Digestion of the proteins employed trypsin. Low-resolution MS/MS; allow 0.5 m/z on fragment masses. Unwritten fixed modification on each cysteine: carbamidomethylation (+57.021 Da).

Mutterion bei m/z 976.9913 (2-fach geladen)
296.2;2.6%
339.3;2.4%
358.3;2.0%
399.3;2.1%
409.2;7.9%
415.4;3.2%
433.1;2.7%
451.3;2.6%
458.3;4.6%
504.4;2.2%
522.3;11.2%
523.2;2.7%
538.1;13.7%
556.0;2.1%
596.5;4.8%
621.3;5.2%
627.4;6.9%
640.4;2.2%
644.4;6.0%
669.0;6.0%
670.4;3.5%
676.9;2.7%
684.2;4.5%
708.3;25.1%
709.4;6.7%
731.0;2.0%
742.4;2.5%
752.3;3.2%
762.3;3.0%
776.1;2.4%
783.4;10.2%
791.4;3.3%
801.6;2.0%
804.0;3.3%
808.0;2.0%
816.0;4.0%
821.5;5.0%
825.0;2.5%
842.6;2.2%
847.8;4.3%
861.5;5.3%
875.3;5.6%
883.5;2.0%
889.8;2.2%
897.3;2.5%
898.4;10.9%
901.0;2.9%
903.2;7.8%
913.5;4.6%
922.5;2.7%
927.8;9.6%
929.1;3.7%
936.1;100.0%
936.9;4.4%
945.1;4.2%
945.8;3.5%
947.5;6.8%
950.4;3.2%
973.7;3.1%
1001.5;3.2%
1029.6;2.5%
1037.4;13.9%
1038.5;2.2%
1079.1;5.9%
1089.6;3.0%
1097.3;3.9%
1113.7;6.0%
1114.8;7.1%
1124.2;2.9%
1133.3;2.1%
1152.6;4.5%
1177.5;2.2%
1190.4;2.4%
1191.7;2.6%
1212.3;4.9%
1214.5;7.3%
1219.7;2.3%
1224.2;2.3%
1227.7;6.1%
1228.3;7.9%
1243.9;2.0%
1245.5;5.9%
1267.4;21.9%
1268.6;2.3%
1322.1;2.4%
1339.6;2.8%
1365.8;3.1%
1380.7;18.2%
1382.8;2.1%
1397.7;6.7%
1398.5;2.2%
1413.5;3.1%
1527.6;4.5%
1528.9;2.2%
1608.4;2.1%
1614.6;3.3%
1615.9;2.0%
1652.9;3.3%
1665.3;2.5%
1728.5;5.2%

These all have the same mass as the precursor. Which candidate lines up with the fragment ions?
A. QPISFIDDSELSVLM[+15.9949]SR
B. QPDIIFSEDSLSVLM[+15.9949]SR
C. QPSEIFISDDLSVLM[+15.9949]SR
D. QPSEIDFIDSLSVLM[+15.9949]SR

A
Tally of matched b and y ions: 16 for A, 8 for B, 8 for C and 8 for D.

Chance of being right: 99%
What each peak is:
  339.3 b3
  522.3 y4
  523.2 y4 isotope
  621.3 y5
  708.3 y6
  709.4 y6 isotope
  783.4 b7-H2O
  821.5 y7
  898.4 b8-H2O
  950.4 y8
  1037.4 y9
  1038.5 y9 isotope
  1152.6 y10
  1245.5 b11
  1267.4 y11
  1380.7 y12
  1614.6 y14